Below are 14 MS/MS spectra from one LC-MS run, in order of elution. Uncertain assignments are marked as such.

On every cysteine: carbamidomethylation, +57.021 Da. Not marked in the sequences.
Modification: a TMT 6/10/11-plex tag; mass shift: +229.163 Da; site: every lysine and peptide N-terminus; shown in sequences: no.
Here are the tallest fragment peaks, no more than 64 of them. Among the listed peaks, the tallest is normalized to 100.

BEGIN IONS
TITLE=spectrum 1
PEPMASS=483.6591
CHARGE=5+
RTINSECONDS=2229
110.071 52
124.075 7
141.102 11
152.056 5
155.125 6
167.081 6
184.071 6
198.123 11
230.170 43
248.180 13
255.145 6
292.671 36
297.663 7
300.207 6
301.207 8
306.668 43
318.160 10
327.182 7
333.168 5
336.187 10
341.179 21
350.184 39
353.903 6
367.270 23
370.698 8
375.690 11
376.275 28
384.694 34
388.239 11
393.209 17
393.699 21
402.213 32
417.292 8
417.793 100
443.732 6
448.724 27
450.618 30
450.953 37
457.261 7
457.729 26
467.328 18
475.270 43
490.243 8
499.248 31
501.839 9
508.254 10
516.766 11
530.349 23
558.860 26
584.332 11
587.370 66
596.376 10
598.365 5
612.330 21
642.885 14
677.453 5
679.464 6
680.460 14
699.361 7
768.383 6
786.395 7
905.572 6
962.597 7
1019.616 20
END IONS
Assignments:
y1 +K	376.275
y2^2 +K	367.270
y3^2 +T	417.793
y4^2 +V	467.328
b1 +A	301.207
b2 +S	388.239
b3 +S	475.270
b4 +H	612.330
b4^2	306.668
b5 +S	699.361
b5^2	350.184
b6 +S	786.395
b6^2	393.699
b7^2 +Q	457.729
b8^2 +T	508.254
y5-98^2	501.839
y6-98^2	530.349
y7-98^2	558.860
y8-98^2	587.370
b3-18	457.261
b4-18^2	297.663
b5-18^2	341.179
b6-18	768.383
b6-18^2	384.694
b7-18^2	448.724
b8-18^2	499.248
a4	584.332
imm(H)	110.071
intact tag	230.170
Rank 1: ASSHSSQTQGGGS[+79.9663]VTKK
How sure: high, 98%
Calculated mass: 2413.2571 Da; Explained intensity: 65%; Cleavages seen: 12 of 16; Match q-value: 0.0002; Precursor neutral mass: 2413.259 Da

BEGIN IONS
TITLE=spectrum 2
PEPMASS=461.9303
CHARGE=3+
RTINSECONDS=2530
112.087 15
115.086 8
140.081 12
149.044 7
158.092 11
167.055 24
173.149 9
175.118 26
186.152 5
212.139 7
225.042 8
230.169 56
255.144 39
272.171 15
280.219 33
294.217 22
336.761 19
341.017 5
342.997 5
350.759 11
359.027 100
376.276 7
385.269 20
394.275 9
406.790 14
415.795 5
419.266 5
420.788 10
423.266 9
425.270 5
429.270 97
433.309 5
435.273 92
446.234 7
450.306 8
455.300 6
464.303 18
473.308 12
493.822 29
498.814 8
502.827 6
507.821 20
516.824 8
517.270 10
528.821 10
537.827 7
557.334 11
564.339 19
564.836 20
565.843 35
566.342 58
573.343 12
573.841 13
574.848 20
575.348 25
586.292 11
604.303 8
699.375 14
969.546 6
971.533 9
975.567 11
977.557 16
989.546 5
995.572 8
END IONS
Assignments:
y1 +R	175.118
y2 +P	272.171
y4 +SS	446.234
y5 +A	517.270
b1^2 +K	294.217
b2^2 +L	350.759
y1-17	158.092
y2-17	255.144
y6-98	586.292
y7-98	699.375
b3-98^2	385.269
b4-98^2	420.788
b5-98^2	464.303
b6-98^2	507.821
p-98^3	429.270
imm(R-17)	112.087
intact tag	230.169
Rank 1: KLS[+79.9663]ASSPR
How sure: high, 99%
Calculated mass: 1382.7689 Da; Explained intensity: 34%; Cleavages seen: 6 of 7; Precursor neutral mass: 1382.769 Da

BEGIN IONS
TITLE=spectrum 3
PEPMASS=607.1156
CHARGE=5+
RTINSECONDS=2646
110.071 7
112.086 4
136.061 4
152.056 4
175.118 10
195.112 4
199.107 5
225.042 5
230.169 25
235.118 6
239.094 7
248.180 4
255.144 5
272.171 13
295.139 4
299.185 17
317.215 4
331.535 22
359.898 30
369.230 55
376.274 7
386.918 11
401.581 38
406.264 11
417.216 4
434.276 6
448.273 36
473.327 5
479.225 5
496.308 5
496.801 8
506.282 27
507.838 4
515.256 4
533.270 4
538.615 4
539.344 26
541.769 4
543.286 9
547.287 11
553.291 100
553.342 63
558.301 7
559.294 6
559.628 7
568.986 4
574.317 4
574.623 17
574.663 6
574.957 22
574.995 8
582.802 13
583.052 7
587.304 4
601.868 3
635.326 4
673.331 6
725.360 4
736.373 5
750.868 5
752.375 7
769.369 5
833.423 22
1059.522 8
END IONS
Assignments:
y1 +R	175.118
y2 +P	272.171
y4 +PH	506.282
y5 +E	635.326
y6 +T	736.373
y7 +P	833.423
y7^2	417.216
y9 +PE	1059.522
b6^2	448.273
b6^3	299.185
b7^2 +P	496.801
b7^3	331.535
b8^2 +L	553.342
b8^3	369.230
b9^2 +P	601.868
b9^3	401.581
y2-17	255.144
y14-98^2	769.369
int(PP)	195.112
int(PT)	199.107
int(PH)	235.118
imm(H)	110.071
imm(R-17)	112.086
intact tag	230.169
Rank 1: RRPGAQPLPPPPPSQS[+79.9663]PEPTEPHPR
How sure: medium, 75%
Could also be: RRPGAQPLPPPPPS[+79.9663]QSPEPTEPHPR, very low, 25%
Precursor neutral mass: 3030.542 Da

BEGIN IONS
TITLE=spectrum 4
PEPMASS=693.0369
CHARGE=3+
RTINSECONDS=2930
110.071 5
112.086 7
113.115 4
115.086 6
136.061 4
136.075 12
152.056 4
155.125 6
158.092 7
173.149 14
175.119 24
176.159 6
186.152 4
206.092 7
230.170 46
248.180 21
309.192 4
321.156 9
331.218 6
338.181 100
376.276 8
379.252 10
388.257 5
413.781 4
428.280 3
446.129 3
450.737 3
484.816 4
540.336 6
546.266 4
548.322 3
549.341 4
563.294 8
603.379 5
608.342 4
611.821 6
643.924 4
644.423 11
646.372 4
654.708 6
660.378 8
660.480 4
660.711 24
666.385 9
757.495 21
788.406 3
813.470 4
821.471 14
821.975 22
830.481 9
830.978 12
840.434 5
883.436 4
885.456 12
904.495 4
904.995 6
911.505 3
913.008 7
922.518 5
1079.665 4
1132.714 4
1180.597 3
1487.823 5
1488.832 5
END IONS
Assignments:
y1 +R	175.119
y2 +Y	338.181
y7^2	450.737
y9^2 +PQ	563.294
y10^2 +P	611.821
b1 +T	331.218
y1-17	158.092
y2-17	321.156
y7-17	883.436
b3-98	757.495
b3-98^2	379.252
b6-98	1079.665
b6-98^2	540.336
b11-98^2	821.471
a2	660.480
p-98^3	660.378
imm(R-17)	112.086
imm(Y)	136.075
intact tag	230.170
b11-98^2+i	821.975
Rank 1: TKS[+79.9663]PPQPPRPDYR
How sure: high, 98%
Calculated mass: 2076.0923 Da; Explained intensity: 54%; Cleavages seen: 6 of 12; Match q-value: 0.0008; Precursor neutral mass: 2076.089 Da

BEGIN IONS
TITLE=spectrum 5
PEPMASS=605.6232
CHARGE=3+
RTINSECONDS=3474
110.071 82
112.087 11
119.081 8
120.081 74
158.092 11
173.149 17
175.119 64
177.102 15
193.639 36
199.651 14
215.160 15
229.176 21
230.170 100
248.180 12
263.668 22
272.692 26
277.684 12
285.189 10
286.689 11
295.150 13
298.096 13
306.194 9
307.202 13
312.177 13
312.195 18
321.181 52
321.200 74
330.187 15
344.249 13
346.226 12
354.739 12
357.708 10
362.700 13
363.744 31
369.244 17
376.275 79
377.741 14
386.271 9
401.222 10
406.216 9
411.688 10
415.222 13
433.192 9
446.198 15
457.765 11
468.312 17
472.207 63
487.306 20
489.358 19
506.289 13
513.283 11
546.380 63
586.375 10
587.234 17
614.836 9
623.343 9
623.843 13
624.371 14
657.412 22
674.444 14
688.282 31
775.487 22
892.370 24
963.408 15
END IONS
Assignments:
y1 +R	175.119
y2 +H	312.177
y3 +C	472.207
y4 +D	587.234
y5 +T	688.282
y7 +GF	892.370
y8 +A	963.408
b1 +R	386.271
b1^2	193.639
b3^2 +VS	286.689
y1-17	158.092
y2-17	295.150
b2-17	468.312
b3-18^2	277.684
b4-98^2	321.200
b5-98^2	377.741
b10-98^2	623.343
imm(H)	110.071
imm(R-17)	112.087
imm(F)	120.081
intact tag	230.170
b10-98^2+i	623.843
Rank 1: RVSS[+79.9663]LAGFTDCHR
How sure: medium, 70%
Could also be: RVS[+79.9663]SLAGFTDCHR, very low, 30%
Precursor neutral mass: 1813.848 Da

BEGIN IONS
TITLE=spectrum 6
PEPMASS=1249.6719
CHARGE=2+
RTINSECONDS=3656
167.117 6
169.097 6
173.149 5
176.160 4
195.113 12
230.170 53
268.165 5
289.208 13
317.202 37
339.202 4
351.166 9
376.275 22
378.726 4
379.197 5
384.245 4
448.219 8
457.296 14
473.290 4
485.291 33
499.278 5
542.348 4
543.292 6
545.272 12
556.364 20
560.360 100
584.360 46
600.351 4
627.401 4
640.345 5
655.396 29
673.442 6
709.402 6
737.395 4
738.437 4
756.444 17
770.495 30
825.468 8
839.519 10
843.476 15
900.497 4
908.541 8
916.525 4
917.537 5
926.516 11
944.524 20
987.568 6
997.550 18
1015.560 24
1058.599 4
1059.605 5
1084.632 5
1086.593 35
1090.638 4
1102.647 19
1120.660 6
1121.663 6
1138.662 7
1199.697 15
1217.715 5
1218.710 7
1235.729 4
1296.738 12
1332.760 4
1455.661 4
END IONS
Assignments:
y1 +K	376.275
y3 +PS	560.360
y4 +L	673.442
y5 +P	770.495
b1 +S	317.202
b3 +PA	485.291
b4 +V	584.360
b5 +A	655.396
b6 +T	756.444
b7 +S	843.476
b8 +T	944.524
b9 +A	1015.560
b10 +A	1086.593
y3-18	542.348
y6-98	839.519
y9-98	1120.660
y10-98	1217.715
b6-18	738.437
b7-18	825.468
b8-18	926.516
b9-18	997.550
a1	289.208
a3	457.296
a4	556.364
a5	627.401
a8	916.525
a9	987.568
a10	1058.599
int(PP-28)	167.117
int(PA)	169.097
int(PP)	195.113
int(PAV)	268.165
int(PAVA)	339.202
int(PPPS)	379.197
intact tag	230.170
a8+i	917.537
y9-98+i	1121.663
y10-98+i	1218.710
Rank 1: SPAVATSTAAPPPPSS[+79.9663]PLPSK
How sure: fairly high, 95%
Calculated mass: 2497.3235 Da; Explained intensity: 79%; Cleavages seen: 13 of 20; Precursor neutral mass: 2497.329 Da

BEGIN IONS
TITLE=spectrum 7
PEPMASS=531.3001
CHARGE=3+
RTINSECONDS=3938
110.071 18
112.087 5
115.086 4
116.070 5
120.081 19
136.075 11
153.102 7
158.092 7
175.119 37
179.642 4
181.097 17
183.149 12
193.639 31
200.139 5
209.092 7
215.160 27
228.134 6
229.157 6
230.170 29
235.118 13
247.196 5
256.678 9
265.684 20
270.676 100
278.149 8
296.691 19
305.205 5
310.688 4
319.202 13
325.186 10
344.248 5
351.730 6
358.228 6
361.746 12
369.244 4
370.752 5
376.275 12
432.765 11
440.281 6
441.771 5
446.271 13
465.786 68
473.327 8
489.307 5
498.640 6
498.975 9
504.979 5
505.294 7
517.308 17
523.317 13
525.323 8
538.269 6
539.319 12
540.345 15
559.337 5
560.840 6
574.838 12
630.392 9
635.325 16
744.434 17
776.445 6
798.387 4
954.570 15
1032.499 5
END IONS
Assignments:
y1 +R	175.119
y4 +SAI	446.271
y5 +A	517.308
y6 +L	630.392
y7 +N	744.434
y9 +PI	954.570
b1^2 +R	193.639
b2^2 +A	229.157
y1-17	158.092
b2-17	440.281
b3-98	540.345
b3-98^2	270.676
b4-98^2	319.202
b6-98^2	432.765
b7-98^2	489.307
p-98^3	498.640
int(PIN)	325.186
imm(R-17)	112.087
intact tag	230.170
p-98^3+i	498.975
Rank 1: RAT[+79.9663]PINLASAIR
How sure: high, 99%
Calculated mass: 1590.8810 Da; Explained intensity: 44%; Cleavages seen: 8 of 11; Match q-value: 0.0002; Precursor neutral mass: 1590.878 Da

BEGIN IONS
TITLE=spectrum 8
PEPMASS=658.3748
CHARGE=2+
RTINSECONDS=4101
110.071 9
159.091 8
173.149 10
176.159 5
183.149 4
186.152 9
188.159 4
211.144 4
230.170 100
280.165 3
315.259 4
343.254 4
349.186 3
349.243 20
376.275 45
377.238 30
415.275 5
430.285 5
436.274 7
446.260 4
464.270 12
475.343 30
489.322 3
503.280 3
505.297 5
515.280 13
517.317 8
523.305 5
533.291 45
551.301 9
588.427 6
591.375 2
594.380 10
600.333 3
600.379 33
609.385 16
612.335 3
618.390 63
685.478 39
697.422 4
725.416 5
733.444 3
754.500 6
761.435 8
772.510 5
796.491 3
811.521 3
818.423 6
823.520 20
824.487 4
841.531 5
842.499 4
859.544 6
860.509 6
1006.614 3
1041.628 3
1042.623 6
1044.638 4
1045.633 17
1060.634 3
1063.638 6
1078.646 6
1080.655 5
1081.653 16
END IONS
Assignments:
y1 +K	376.275
y2 +V	475.343
y3 +I	588.427
y4 +P	685.478
b1 +F	377.238
b2 +S	464.270
y5-98	754.500
y6-98	841.531
b2-18	446.260
b3-98	533.291
b6-98	842.499
a1	349.243
a2	436.274
p-98^2	609.385
intact tag	230.170
Rank 1: FSS[+79.9663]PIVK
How sure: fairly high, 95%
Calculated mass: 1314.7354 Da; Explained intensity: 49%; Cleavages seen: 6 of 6; Precursor neutral mass: 1314.735 Da

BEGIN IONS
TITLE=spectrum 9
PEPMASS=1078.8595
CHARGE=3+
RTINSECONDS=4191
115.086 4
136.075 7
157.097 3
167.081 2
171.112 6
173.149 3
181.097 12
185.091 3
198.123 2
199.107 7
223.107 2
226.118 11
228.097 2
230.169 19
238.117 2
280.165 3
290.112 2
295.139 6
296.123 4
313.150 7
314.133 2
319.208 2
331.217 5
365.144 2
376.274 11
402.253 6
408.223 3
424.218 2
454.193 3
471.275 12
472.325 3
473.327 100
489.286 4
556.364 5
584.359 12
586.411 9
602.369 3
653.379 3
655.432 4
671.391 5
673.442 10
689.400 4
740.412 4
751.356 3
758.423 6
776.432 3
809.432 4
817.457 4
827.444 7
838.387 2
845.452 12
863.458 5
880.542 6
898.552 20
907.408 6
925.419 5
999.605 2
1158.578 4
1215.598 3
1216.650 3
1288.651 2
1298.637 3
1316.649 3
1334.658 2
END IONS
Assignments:
y1 +K	376.274
y2 +P	473.327
y3 +L	586.411
y4 +S	673.442
y6 +PQ	898.552
y7 +T	999.605
y9 +GC	1216.650
b1 +T	331.217
b2 +A	402.253
b3 +S	489.286
b4 +I	602.369
b5 +S	689.400
b6 +S	776.432
y4-18	655.432
y6-18	880.542
b3-18	471.275
b4-18	584.359
b5-18	671.391
b6-18	758.423
b7-98	845.452
b7-18	925.419
b10-98	1158.578
b11-98	1215.598
b12-98	1316.649
int(VG)	157.097
int(PS-18)	167.081
int(TP-28)	171.112
int(TP-18)	181.097
int(PS)	185.091
int(PQ-28)	198.123
int(TP)	199.107
int(PQ)	226.118
int(PQS-18)	295.139
int(PSE-18)	296.123
int(PQS)	313.150
int(PSE)	314.133
int(GSYG)	365.144
imm(Y)	136.075
intact tag	230.169
Rank 1: TASISSS[+79.9663]PSEGTPTVGSYGCTPQSLPK
How sure: very low, 30%
Could also be: TASISSSPSEGTPTVGS[+79.9663]YGCTPQSLPK, very low, 20%; TASISSSPSEGTPTVGSY[+79.9663]GCTPQSLPK, very low, 15%; TASISSSPSEGTPT[+79.9663]VGSYGCTPQSLPK, very low, 15%; something else, very low, 20%
Precursor neutral mass: 3233.557 Da

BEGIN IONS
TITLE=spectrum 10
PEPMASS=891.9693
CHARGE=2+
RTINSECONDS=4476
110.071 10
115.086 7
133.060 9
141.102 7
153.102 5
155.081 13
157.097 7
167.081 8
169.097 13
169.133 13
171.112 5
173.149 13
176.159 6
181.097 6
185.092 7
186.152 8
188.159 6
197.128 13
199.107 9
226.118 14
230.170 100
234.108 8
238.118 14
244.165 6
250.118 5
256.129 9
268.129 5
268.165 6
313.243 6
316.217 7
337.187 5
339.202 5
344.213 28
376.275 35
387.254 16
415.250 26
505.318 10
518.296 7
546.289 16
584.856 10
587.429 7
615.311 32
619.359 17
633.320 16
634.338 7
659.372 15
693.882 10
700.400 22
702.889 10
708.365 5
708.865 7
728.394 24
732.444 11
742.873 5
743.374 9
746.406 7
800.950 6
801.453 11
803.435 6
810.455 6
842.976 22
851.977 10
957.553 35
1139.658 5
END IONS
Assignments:
y1 +K	376.275
y2 +E	505.318
y3 +N	619.359
y4 +L	732.444
y6 +PQ	957.553
b1 +N	344.213
b2 +A	415.250
b3 +M	546.289
y8-98	1139.658
b4-98	615.311
b5-98	728.394
a1	316.217
a2	387.254
a3	518.296
p-98^2	842.976
int(LPQ)	339.202
intact tag	230.170
Rank 1: NAMS[+79.9663]LPQLNEK
How sure: high, 99%
Calculated mass: 1781.9153 Da; Explained intensity: 49%; Cleavages seen: 8 of 10; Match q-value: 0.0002; Precursor neutral mass: 1781.924 Da

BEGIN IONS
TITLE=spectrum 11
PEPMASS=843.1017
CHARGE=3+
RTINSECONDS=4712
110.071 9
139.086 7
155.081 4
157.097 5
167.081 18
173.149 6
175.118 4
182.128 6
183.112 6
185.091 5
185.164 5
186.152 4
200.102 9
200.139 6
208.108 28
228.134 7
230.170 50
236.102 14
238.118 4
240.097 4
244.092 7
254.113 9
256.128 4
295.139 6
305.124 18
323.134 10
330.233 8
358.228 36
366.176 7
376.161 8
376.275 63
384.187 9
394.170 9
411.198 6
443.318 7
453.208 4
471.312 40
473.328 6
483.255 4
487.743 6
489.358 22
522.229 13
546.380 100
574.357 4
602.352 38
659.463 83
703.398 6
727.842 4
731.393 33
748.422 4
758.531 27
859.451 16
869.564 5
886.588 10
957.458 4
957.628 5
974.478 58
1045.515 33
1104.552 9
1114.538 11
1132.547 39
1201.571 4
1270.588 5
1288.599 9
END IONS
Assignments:
y1 +K	376.275
y2 +L	489.358
y3 +G	546.380
y4 +I	659.463
y4^2	330.233
y5 +V	758.531
y6 +Q	886.588
y7 +A	957.628
b1 +Q	358.228
b2 +L	471.312
b3 +M	602.352
b4 +E	731.393
b5 +Q	859.451
b6 +D	974.478
b7 +A	1045.515
b8 +S	1132.547
y6-17	869.564
b6-17	957.458
b8-18	1114.538
b9-18	1201.571
b10-98	1288.599
a2	443.318
a3	574.357
a4	703.398
a8	1104.552
int(PS-28)	157.097
int(PS-18)	167.081
int(PS)	185.091
int(AQ)	200.102
int(QV-28)	200.139
int(QV)	228.134
int(PSA-18)	238.118
int(QD)	244.092
int(PSA)	256.128
int(PSAQ)	384.187
int(PSAQV)	483.255
intact tag	230.170
Rank 1: QLMEQDASSS[+79.9663]PSAQVIGLK
How sure: medium, 80%
Could also be: QLMEQDASSSPS[+79.9663]AQVIGLK, very low, 10%; QLMEQDASS[+79.9663]SPSAQVIGLK, very low, 5%
Precursor neutral mass: 2526.283 Da

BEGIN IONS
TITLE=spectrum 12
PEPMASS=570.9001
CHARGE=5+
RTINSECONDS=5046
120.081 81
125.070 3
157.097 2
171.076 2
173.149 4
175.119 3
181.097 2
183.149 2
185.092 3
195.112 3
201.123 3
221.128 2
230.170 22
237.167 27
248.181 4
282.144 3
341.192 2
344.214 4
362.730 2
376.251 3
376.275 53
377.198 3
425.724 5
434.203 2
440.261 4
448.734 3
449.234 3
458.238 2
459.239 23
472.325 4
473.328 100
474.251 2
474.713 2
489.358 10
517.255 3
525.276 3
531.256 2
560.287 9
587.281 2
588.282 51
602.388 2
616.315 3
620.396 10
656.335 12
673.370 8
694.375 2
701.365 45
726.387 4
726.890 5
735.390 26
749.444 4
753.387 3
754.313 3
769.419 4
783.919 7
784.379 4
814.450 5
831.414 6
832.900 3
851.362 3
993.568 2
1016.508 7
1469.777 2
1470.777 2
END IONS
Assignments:
y1 +K	376.275
y2 +P	473.328
y2^2	237.167
y3 +F	620.396
b1 +N	344.214
b2 +D	459.239
b3 +E	588.282
b4 +L	701.365
b5 +L	814.450
b7 +SD	1016.508
b11^2	784.379
b12^2 +P	832.900
y3-18	602.388
b11-98	1469.777
b11-98^2	735.390
b12-98^2	783.919
a3	560.287
a4	673.370
int(PS-28)	157.097
int(PS)	185.092
int(PP)	195.112
int(LS)	201.123
int(PPS)	282.144
imm(F)	120.081
intact tag	230.170
b11-98+i	1470.777
Rank 1: NDELLSDLTRT[+79.9663]PPPPSSTFPK
How sure: medium, 75%
Could also be: NDELLSDLT[+79.9663]RTPPPPSSTFPK, very low, 20%
Precursor neutral mass: 2849.464 Da

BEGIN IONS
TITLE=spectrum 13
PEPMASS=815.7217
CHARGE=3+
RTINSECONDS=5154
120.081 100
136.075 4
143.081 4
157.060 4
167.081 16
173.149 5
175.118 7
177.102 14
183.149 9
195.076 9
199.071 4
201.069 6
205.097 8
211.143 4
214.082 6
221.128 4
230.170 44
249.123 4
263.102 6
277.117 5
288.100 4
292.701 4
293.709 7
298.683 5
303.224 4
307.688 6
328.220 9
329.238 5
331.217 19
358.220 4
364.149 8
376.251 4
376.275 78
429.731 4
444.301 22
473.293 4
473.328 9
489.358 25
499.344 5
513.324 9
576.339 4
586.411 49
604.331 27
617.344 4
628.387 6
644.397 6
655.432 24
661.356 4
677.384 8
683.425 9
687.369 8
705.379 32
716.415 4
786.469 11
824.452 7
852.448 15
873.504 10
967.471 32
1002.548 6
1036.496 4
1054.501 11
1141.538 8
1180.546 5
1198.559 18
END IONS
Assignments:
y1 +K	376.275
y2 +I	489.358
y3 +P	586.411
y3^2	293.709
b1 +T	331.217
b2 +I	444.301
b3 +C	604.331
b4 +T	705.379
b5 +F	852.448
b6 +D	967.471
b7 +S	1054.501
b8 +S	1141.538
b9 +G	1198.559
y4-98	655.432
y4-98^2	328.220
y5-98	786.469
y6-98	873.504
y7-98	1002.548
b4-18	687.369
b7-18	1036.496
b9-18	1180.546
a1	303.224
a3	576.339
a4	677.384
a5	824.452
int(GF-28)	177.102
int(PI-28)	183.149
int(GF)	205.097
int(PI)	211.143
int(TF-28)	221.128
int(TF)	249.123
int(FD)	263.102
int(FE)	277.117
int(TFD)	364.149
imm(F)	120.081
intact tag	230.170
Rank 1: TICTFDSSGFESMS[+79.9663]PIK
How sure: high, 99%
Calculated mass: 2444.1410 Da; Explained intensity: 80%; Cleavages seen: 12 of 16; Precursor neutral mass: 2444.143 Da

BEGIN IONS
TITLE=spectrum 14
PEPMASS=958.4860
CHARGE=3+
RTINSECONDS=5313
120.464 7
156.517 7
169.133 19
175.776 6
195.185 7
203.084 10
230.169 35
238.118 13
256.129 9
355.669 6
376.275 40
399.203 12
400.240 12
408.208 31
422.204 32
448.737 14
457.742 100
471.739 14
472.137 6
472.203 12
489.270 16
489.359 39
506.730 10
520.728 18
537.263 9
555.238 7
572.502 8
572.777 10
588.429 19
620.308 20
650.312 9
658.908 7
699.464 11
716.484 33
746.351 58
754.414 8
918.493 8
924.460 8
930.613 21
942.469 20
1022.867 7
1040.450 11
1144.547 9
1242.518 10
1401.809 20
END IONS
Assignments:
y1 +K	376.275
y2 +L	489.359
y3 +V	588.429
y4 +Q	716.484
y6 +TI	930.613
y11	1401.809
b4	620.308
b8	1040.450
b10 +MA	1242.518
y4-17	699.464
b2-18	400.240
b6-98	746.351
b8-98	942.469
b10-98	1144.547
int(MA)	203.084
int(PGT-18)	238.118
int(PGT)	256.129
int(PVMA)	399.203
int(PGTTD)	472.203
intact tag	230.169
Rank 1: STSDGS[+79.9663]PVMAVMPGTTDTIQVLK
How sure: fairly high, 90%
Calculated mass: 2872.4369 Da; Explained intensity: 52%; Cleavages seen: 9 of 22; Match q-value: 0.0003; Precursor neutral mass: 2872.436 Da

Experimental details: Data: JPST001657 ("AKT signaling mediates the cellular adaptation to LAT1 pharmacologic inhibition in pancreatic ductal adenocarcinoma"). The sample was sourced from Homo sapiens. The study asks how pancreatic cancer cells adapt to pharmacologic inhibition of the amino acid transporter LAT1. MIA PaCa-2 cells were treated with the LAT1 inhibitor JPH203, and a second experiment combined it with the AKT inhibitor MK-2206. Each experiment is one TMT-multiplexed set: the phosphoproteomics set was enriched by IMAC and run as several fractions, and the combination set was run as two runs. Digestion protease: trypsin. Instrument: Q Exactive.